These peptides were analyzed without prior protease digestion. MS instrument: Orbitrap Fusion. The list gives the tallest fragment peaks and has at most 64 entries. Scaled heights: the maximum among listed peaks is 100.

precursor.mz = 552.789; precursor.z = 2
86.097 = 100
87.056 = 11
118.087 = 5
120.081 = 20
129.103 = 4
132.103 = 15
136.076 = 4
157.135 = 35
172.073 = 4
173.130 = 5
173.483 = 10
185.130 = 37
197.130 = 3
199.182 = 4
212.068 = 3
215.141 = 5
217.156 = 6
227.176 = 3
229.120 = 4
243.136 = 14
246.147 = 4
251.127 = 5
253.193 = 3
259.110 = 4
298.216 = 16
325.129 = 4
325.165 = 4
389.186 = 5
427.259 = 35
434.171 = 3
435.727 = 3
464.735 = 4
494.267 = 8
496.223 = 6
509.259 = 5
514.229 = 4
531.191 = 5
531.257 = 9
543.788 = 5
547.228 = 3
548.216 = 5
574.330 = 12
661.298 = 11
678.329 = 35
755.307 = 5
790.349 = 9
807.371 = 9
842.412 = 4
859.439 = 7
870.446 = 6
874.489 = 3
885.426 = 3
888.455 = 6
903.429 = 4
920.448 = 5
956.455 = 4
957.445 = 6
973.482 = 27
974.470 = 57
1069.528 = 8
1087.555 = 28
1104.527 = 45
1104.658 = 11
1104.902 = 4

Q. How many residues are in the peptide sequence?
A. Peptide length = 10 residues.

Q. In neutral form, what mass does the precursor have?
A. With 1.00728 as the proton mass, (m/z − 1.00728) × 2 = 1103.563 Da.

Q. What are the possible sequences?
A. ALLEFGNNNL
Match confidence: 99%

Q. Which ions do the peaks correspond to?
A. {"immonium L/I": 86.10, "immonium N": 87.06, "immonium F": 120.08, "y1": 132.10, "a2": 157.14, "int GN": 172.07, "b2": 185.13, "int LL-CO": 199.18, "int LE-CO": 215.14, "int LL": 227.18, "y2-NH3": 229.12, "int LE": 243.14, "y2": 246.15, "b3": 298.22, "b4": 427.26, "y5-NH3": 514.23, "y5": 531.26, "prec-H2O(2+)": 543.79, "b5": 574.33, "y6-NH3": 661.30, "y6": 678.33, "y7-NH3": 790.35, "y7": 807.37, "b8-NH3": 842.41, "b8": 859.44, "y8-NH3": 903.43, "y8": 920.45, "b9-NH3": 956.46, "b9": 973.48}

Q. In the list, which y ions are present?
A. y1, y2, y5, y6, y7 and y8.

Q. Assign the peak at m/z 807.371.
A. m/z 807.371, ion y7, the last 7 residues (EFGNNNL), charge 1+.

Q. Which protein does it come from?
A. Zinc finger protein Rlf (RLF, Q13129), residues 163 to 172.